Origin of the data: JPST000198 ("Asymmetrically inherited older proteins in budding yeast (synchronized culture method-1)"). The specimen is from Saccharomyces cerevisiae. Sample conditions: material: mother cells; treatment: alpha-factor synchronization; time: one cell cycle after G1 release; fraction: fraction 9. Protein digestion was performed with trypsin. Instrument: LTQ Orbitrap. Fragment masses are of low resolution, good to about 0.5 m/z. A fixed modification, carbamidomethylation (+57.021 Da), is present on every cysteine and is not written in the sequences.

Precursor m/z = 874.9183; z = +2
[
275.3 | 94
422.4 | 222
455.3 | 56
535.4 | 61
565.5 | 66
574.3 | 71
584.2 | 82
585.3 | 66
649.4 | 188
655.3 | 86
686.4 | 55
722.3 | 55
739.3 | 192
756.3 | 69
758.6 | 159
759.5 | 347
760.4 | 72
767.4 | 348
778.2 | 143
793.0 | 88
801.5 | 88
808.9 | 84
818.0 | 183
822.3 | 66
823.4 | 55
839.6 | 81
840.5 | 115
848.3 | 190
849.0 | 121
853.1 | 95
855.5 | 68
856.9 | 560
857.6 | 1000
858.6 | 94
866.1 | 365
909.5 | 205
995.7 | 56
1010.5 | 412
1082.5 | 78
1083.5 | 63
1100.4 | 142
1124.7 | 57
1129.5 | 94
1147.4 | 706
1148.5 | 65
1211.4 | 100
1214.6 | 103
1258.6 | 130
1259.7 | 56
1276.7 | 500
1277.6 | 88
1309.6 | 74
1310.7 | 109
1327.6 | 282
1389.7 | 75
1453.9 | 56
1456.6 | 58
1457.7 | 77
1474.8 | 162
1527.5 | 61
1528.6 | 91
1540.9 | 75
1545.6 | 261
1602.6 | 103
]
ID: NTGSIEHTMENIFAGK
Estimated confidence: 99%
PTMs: none
Formula: C74H117N21O26S
Calculated mass: 1747.8199 Da
Precursor mass error: +1.2 ppm
Share of listed intensity explained: 62%
Taxon: Saccharomyces cerevisiae
Residues the ladder does not order: G3-S4
Ions assigned: y3 275.3, y4 422.4, y5 535.4, y10-18(2+) 565.5, b6-18 584.2, y6 649.4, y12-18(2+) 686.4, b7-17 722.3, b7 739.3, y14-18(2+) 758.6, y14(2+) 767.4, y7 778.2, y15(2+) 818.0, b8-18 822.3, b8 840.5, precursor-18(2+) 866.1, y8 909.5, y9 1010.5, b10-18 1082.5, b10 1100.4, y10-18 1129.5, y10 1147.4, y10 iso1 1148.5, b11 1214.6, y11-18 1258.6, y11 1276.7, y11 iso1 1277.6, b12-18 1309.6, b12-17 1310.7, b12 1327.6, y12 1389.7, b13-18 1456.6, b13-17 1457.7, b13 1474.8, b14-17 1528.6, b14 1545.6, b15 1602.6